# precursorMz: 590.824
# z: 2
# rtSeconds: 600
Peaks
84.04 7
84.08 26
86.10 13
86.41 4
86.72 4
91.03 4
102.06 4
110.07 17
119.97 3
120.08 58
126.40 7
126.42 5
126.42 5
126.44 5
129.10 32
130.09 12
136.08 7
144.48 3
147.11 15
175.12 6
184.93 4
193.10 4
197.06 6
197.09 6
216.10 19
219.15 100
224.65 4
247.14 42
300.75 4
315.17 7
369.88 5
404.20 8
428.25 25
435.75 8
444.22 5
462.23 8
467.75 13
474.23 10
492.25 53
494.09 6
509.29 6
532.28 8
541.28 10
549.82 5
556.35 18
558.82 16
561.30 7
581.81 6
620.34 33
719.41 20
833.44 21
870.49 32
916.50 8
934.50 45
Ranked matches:
- VFTNVKPTM(+15.99)K [0.98]
Modified residues: oxidation on M9
Explained intensity: 77%
Cleavages seen: 7 of 9
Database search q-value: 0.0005
Source protein: aldehyde dehydrogenase (NAD(+)) (SMACR_06449, A0A8S8ZH80)
Location: 433-442
Neutral mass: 1179.633 Da
Specificity: one end was not made by the enzyme
Stretches of unproven order: P7-M9
Fragment annotation: a2 = 219.15, F immonium = 120.08, y4 = 492.25, y8 = 934.50, b2 = 247.14, y5 = 620.34, y1-H2O = 129.10, K-NH3 immonium = 84.08, y4-CH4SO = 428.25, y7 = 833.44, y6 = 719.41, TN internal = 216.10, y5-CH4SO = 556.35, parent-CH4SO²⁺ = 558.82, y1 = 147.11, y8²⁺ = 467.75, y1-NH3 = 130.09, y9²⁺ = 541.28, y4-H2O = 474.23, b4 = 462.23, y8-CH4SO²⁺ = 435.75, y9-H2O²⁺ = 532.28, y8-H2O = 916.50, b5 = 561.30, TNV internal = 315.17, parent-H2O²⁺ = 581.81, b4-H2O = 444.22

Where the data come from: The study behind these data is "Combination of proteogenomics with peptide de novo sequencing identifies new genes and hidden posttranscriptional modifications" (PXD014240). The sample was sourced from Sordaria macrospora. The digest was prepared with trypsin.